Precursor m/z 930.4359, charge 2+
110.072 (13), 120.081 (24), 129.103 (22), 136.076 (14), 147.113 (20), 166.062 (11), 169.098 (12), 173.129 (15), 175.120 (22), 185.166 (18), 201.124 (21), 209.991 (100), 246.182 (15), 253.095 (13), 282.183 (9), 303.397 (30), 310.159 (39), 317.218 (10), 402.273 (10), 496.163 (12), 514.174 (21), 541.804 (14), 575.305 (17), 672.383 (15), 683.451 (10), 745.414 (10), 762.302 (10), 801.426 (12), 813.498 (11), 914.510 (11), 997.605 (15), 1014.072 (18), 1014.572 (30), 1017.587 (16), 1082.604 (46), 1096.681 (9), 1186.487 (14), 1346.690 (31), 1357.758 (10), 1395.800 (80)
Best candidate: [Formyl]-HSM[Oxidation]NPFDEIAVEEAVK
Probability correct: 85%
Close rivals: -
Elemental formula: C80H122N20O29S
Calculated monoisotopic mass: 1858.8407 Da
Error: +8.9 ppm
Matched intensity: 28%
Backbone bonds with an ion: 9 of 15
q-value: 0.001
Source protein: Electron transfer flavoprotein subunit beta (Etfb, Q8MR58)
Protein positions: 35-50
Species: Drosophila melanogaster
Order not shown by the fragments: M3-N4, P5-I9
Annotated peaks:
110.072 13 immonium H
120.081 24 immonium F
129.103 22 y1-H2O
136.076 14 ?
147.113 20 y1
166.062 11 b1
169.098 12 ?
173.129 15 ?
175.120 22 ?
185.166 18 ?
201.124 21 ?
209.991 100 ?
246.182 15 y2
253.095 13 b2
282.183 9 ?
303.397 30 ?
310.159 39 ?
317.218 10 y3
402.273 10 ?
496.163 12 b4-H2O
514.174 21 b4
541.804 14 ?
575.305 17 y5
672.383 15 ?
683.451 10 ?
745.414 10 y7
762.302 10 ?
801.426 12 ?
813.498 11 ?
914.510 11 ?
997.605 15 ?
1014.072 18 ?
1014.572 30 ?
1017.587 16 ?
1082.604 46 ?
1096.681 9 ?
1186.487 14 b10
1346.690 31 y12
1357.758 10 ?
1395.800 80 ?

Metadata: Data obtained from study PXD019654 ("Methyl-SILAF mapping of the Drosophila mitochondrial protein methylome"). Sample source (organism): Drosophila melanogaster. The protease here was trypsin. Fragmentation by HCD.